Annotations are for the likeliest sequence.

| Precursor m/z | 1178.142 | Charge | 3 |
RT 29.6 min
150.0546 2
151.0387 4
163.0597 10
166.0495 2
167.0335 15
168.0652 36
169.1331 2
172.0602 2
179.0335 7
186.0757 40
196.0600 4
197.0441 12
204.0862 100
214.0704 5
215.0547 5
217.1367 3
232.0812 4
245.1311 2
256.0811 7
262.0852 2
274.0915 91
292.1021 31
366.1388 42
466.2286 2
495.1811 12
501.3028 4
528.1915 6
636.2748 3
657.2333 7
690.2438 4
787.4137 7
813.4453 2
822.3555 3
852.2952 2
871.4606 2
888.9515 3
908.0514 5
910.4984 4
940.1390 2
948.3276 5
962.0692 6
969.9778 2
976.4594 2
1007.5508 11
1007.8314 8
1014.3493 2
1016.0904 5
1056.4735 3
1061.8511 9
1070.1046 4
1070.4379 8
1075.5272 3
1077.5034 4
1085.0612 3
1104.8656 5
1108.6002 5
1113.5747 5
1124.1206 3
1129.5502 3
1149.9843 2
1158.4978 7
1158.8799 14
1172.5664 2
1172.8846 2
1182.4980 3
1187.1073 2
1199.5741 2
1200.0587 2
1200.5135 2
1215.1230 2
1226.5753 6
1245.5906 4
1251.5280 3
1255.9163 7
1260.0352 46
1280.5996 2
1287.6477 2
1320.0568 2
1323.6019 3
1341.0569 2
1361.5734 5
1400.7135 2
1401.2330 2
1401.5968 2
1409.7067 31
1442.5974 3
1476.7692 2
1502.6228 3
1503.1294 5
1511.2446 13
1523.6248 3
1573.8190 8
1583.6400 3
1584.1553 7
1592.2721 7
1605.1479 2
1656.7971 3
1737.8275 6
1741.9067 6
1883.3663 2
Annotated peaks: 636.2748 y5, 822.3555 y6 +W, 1182.4980 y9 +SC[Carbamidomethyl]L, 262.0852 b2 +TC[Carbamidomethyl], 168.0652 HexNAc-2H2O oxonium, 186.0757 HexNAc-H2O oxonium, 204.0862 HexNAc oxonium, 366.1388 HexHexNAc oxonium, 528.1915 Hex2HexNAc oxonium, 908.0514 Y2^3+, 962.0692 Y3^3+, 1016.0904 Y4^3+, 1070.1046 Y5^3+, 1158.4978 Y0^2+, 1260.0352 Y1^2+, 1361.5734 Y2^2+, 1442.5974 Y3^2+, 1523.6248 Y4^2+, 1070.4379 Y5^3+ isotope
Peptide call: TC[Carbamidomethyl]EEC[Carbamidomethyl]LKNVSC[Carbamidomethyl]LWC[Carbamidomethyl]NTNK plus an N-glycan near 1216 Da; its composition is open, 90%
Measured neutral mass: 3531.404 Da

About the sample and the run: Tissue samples come in paired C and N pieces from nine donors (G2–G10), possibly cancer and adjacent normal tissue. Plasma and RB samples were processed in triplicate with additional pretreatment variants (SMSC, RPR). The digest was prepared with trypsin. Fragmentation by HCD.